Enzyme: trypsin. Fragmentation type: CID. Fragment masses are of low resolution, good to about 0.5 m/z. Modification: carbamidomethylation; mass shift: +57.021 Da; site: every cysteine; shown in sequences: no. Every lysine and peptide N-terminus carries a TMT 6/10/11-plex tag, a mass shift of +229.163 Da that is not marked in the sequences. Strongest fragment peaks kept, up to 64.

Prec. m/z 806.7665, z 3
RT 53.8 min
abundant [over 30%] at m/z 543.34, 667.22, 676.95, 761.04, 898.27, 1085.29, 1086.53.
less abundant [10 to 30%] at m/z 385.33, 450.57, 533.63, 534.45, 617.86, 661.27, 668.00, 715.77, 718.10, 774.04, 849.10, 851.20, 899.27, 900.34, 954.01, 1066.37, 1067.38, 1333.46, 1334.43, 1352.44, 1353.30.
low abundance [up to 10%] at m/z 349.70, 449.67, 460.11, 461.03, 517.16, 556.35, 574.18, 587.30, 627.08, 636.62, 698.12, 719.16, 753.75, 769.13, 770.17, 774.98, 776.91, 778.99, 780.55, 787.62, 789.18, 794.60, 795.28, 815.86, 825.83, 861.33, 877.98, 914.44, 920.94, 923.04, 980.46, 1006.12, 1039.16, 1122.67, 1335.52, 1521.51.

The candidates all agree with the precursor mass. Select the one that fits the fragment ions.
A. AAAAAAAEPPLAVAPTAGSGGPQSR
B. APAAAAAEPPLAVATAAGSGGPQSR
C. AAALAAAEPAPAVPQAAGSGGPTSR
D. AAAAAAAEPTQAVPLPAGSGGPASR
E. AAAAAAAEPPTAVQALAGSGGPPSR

Answer: C (AAALAAAEPAPAVPQAAGSGGPTSR). Matched b and y ions by option: 4 for A, 2 for B, 20 for C, 4 for D and 3 for E.

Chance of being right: 0.99
Explained peaks:
460.11  y4
517.16  y5
574.18  y6
661.27  y7
718.10  y8
789.18  y9
1085.29  y12
543.34  y12²⁺
1352.44  y15
676.95  y15²⁺
761.04  y17²⁺
627.08  b5
698.12  b6
769.13  b7
898.27  b8
1066.37  b10
533.63  b10²⁺
617.86  b12²⁺
1333.46  b13
667.22  b13²⁺
715.77  b14²⁺
851.20  b17²⁺
899.27  b8 M+1
1067.38  b10 M+1
1334.43  b13 M+1
1353.30  y15 M+1